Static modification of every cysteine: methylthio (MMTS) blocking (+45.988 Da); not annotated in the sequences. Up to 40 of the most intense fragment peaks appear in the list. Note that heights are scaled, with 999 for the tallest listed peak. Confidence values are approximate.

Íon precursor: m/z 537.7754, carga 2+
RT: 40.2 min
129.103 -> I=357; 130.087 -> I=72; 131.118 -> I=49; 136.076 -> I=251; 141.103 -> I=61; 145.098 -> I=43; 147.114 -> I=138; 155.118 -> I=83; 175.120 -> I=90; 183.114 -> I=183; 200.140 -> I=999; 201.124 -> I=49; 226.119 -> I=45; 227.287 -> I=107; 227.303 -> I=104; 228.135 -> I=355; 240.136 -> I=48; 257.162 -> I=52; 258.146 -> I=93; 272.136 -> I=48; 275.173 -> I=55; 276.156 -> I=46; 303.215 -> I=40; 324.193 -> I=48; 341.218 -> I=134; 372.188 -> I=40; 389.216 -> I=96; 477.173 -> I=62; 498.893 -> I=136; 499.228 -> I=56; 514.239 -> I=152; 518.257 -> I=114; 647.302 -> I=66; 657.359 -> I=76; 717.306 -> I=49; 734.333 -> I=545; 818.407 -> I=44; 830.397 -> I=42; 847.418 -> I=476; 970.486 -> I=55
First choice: NLLSEENQK
ID confidence: 0.99
Mods: none; Calculated monoisotopic mass: 1073.5353 Da; Mass error: +0.9 ppm; Share of listed intensity explained: 71%; Bonds covered: 7 of 8; Residues the ladder does not order: N1-L2
Interpreted peaks: 147.114 is y(1) | 275.173 is y(2) | 389.216 is y(3) | 518.257 is y(4) | 647.302 is y(5) | 734.333 is y(6) | 847.418 is y(7) | 228.135 is b(2) | 341.218 is b(3) | 129.103 is y(1)-H2O | 130.087 is y(1)-NH3 | 257.162 is y(2)-H2O | 258.146 is y(2)-NH3 | 372.188 is y(3)-NH3 | 717.306 is y(6)-NH3 | 830.397 is y(7)-NH3 | 324.193 is b(3)-NH3 | 200.140 is a(2) | 183.114 is LS-H2O internal | 201.124 is LS internal

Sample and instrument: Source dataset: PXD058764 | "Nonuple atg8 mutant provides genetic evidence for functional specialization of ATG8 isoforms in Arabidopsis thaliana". Sample source (organism): Arabidopsis thaliana. Sample conditions: strain: Col-0; material: seedlings, 7-day-old; extract: streptavidin pull-down of biotinylated proteins, on-bead trypsin digest. Proteins were cut into peptides with trypsin. Run on Orbitrap Exploris 480, fragmented with HCD.